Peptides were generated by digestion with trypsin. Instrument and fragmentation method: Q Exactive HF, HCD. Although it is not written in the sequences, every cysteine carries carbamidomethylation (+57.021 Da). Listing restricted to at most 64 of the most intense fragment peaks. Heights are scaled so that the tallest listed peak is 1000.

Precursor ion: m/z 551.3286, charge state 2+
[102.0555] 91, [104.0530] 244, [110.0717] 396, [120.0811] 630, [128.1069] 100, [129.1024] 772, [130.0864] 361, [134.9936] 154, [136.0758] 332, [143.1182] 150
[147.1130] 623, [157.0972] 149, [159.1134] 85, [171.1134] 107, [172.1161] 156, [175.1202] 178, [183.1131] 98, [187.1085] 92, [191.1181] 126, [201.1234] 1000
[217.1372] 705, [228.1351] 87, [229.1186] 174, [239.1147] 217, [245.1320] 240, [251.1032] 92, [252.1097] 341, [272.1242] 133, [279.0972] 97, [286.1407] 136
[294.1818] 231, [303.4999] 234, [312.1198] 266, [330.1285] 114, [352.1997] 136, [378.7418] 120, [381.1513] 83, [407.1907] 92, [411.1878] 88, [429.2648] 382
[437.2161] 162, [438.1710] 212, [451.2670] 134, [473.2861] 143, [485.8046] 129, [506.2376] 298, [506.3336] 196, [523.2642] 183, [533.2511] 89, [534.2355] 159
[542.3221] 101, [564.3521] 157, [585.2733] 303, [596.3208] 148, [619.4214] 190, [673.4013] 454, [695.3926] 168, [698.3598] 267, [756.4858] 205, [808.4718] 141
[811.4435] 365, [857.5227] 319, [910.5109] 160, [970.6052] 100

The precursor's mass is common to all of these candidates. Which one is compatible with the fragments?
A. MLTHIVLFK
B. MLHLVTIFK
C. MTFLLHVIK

MLTHIVLFK, candidate A. Looking at matched b and y ions, we get 14 for A, 9 for B and 3 for C.

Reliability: 0.99
Matched peaks: y1-H2O at 129.1024, a2 at 217.1372, immonium F at 120.0811, y1 at 147.1130, immonium H at 110.0717, y7^2+ at 429.2648, y1-NH3 at 130.0864, y7 at 857.5227, immonium M at 104.0530, b2 at 245.1320, y2 at 294.1818, y6 at 756.4858, y4 at 506.3336, y5 at 619.4214, b6 at 695.3926, b5 at 596.3208, b7 at 808.4718, LTH internal at 352.1997, THIV internal at 451.2670, y8^2+ at 485.8046, y6^2+ at 378.7418, p-H2O^2+ at 542.3221, y8 at 970.6052